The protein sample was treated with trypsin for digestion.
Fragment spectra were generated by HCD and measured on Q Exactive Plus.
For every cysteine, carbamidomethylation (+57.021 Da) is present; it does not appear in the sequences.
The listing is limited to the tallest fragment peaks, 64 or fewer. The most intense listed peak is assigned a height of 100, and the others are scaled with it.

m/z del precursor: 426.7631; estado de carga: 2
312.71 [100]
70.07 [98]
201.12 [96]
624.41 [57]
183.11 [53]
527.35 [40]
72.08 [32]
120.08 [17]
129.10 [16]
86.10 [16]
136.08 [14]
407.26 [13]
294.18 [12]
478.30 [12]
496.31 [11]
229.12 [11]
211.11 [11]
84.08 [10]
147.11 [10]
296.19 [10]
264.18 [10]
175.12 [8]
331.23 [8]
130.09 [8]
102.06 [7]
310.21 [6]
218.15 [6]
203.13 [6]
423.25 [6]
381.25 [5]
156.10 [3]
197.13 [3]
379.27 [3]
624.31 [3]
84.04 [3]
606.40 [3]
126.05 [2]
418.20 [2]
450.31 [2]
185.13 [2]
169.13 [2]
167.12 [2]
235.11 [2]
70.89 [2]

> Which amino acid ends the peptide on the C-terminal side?
Lysine, symbol K.

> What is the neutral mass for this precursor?
The expression (m/z − 1.00728) × 2 evaluates to 851.512 Da.

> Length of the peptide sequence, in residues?
Residue count: 8.

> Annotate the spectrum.
70.07 imm(P); 72.08 imm(V); 84.04 imm(E-H2O); 84.08 imm(K-NH3); 86.10 imm(L/I); 102.06 a1; 129.10 y1-H2O; 130.09 y1-NH3; 147.11 y1; 169.13 VP-CO internal; 185.13 LA internal; 197.13 VP internal; 201.12 a2; 211.11 b2-H2O; 218.15 y2; 229.12 b2; 264.18 y5 2+; 294.18 VPP internal; 310.21 PVL internal; 312.71 y6 2+; 331.23 y3; 381.25 PVLA internal; 407.26 PPVL internal; 478.30 PPVLA internal; 527.35 y5; 624.41 y6

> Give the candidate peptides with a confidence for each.
EVPPVLAK (confidence 0.99)

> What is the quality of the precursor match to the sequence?
We calculate m/z 426.7631, so the error is 0.0 ppm.

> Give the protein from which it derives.
Uncharacterized protein (CCNA_03889, A0A0H3ICS0), residues 61 to 68.